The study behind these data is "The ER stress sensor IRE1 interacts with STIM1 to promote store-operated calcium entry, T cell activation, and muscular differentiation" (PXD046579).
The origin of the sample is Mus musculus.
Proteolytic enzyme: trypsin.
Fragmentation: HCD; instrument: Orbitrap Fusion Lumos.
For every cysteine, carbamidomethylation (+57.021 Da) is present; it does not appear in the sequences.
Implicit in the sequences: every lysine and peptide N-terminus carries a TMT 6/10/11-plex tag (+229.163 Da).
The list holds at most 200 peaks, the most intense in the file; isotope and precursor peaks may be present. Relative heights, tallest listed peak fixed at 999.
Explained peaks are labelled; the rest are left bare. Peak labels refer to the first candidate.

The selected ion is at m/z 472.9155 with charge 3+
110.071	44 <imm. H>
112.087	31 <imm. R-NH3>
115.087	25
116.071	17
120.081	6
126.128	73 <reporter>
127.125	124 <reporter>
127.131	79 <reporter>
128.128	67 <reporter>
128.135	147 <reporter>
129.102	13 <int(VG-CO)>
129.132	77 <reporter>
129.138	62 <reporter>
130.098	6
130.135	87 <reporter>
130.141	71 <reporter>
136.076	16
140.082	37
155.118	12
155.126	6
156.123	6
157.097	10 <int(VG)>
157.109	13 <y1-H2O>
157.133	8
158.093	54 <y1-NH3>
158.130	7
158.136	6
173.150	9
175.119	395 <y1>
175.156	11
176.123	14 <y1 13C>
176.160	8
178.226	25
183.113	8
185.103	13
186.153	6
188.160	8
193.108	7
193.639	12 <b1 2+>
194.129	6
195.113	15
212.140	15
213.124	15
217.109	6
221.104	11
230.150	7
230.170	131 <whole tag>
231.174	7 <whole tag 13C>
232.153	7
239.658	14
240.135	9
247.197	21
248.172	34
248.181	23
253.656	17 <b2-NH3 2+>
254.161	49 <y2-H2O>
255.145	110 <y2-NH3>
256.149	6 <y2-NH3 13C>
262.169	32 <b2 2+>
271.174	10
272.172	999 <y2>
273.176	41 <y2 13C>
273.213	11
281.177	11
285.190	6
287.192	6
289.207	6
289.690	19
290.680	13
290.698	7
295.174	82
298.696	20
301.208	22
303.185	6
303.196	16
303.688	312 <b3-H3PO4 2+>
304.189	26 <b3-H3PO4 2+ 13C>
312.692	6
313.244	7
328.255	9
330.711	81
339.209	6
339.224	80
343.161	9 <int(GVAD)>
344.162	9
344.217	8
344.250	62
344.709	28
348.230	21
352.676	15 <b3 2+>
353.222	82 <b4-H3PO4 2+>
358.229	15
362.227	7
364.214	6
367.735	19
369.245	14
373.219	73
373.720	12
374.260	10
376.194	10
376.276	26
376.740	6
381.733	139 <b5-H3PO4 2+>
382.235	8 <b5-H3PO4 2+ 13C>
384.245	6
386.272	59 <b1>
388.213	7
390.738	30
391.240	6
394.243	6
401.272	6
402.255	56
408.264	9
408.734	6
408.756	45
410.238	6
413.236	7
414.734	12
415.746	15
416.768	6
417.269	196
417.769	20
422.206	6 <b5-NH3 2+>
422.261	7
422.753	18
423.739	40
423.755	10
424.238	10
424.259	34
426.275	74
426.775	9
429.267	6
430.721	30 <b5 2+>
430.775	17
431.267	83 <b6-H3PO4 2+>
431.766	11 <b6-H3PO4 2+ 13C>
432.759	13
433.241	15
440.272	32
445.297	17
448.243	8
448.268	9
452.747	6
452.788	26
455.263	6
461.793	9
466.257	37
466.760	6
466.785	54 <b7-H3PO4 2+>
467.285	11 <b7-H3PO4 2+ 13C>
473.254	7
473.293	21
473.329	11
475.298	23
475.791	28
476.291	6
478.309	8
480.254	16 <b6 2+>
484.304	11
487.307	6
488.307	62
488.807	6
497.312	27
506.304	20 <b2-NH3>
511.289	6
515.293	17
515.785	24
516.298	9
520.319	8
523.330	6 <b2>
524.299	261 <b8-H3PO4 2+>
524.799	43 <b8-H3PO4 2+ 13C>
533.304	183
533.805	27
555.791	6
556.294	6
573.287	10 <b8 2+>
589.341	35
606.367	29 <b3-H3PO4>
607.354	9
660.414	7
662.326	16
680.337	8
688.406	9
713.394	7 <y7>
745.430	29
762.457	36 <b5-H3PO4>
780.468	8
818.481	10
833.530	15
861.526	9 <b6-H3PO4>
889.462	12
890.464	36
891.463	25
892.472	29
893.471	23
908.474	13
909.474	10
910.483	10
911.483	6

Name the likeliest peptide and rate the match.
RHT[Phospho]VGVADPR - 0.99

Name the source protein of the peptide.
Serine/threonine-protein kinase SIK3 (Sik3, Q6P4S6), residues 467 to 476.